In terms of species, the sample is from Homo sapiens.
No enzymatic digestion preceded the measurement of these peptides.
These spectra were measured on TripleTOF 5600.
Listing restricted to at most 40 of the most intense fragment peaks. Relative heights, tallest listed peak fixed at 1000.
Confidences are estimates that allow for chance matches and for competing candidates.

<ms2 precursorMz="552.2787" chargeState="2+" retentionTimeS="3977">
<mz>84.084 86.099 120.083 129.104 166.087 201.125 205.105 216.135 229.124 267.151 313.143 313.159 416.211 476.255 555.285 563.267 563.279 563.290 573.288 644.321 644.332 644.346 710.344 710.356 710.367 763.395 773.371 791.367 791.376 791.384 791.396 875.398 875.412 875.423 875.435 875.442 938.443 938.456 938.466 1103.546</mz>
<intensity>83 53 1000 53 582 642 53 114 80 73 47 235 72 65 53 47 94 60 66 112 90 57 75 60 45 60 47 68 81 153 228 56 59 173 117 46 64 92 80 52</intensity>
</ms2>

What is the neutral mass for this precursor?
Subtract 1.00728 from the m/z and multiply the result by 2: 1102.543 Da.

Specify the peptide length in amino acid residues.
A total of 9 residues.

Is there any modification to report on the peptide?
No.

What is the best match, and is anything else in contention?
1) DLSKEAFFF (0.99)

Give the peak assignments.
imm. K-NH3 84.084, imm. L/I 86.099, imm. F 120.083, y1 166.087, a2 201.125, int SK 216.135, b2 229.124, y2 313.159, int SKEA 416.211, int KEAF 476.255, b5-H2O 555.285, b5 573.288, b6 644.321, a7 763.395, b7 791.396, y7 875.435, b8 938.466, parent 1103.546

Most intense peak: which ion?
Assignment for m/z 120.083: imm. F, i.e. the immonium ion of phenylalanine.

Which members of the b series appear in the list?
b2, b5, b6, b7 and b8.

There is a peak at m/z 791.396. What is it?
For m/z 791.396, the assignment is b7: the first 7 residues (DLSKEAF), charge 1+.